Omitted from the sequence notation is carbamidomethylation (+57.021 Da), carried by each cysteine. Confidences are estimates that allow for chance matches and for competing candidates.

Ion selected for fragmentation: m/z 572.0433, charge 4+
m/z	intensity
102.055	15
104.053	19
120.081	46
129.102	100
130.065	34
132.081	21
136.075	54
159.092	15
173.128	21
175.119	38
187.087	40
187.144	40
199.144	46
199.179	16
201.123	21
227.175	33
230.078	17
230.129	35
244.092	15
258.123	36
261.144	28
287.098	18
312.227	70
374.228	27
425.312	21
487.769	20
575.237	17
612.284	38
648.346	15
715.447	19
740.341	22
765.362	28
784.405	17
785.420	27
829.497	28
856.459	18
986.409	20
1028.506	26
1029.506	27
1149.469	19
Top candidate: AWTIGVKPALVYDMQGEHNR
Assignment confidence: fairly confident, 90%
Chemical formula: C102H157N29O29S
Mass error: +0.8 ppm
Intensity explained: 31%
Cleavages seen: 7 of 19
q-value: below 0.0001
Annotated peaks:
  136.075 Imm-Y
  612.284 y5
  175.119 y1
  258.123 b2
  230.129 a2
  765.362 y13++
  740.341 y6
  986.409 y8
  1149.469 y9
  104.053 Imm-M
  575.237 y9++
  102.055 Imm-E
  159.092 Imm-W

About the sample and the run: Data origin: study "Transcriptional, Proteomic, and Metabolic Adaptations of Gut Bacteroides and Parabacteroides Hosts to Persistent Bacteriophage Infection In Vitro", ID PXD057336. The enzyme used for digestion was trypsin. Fragmentation was carried out by HCD, with Orbitrap Exploris 480 as the instrument.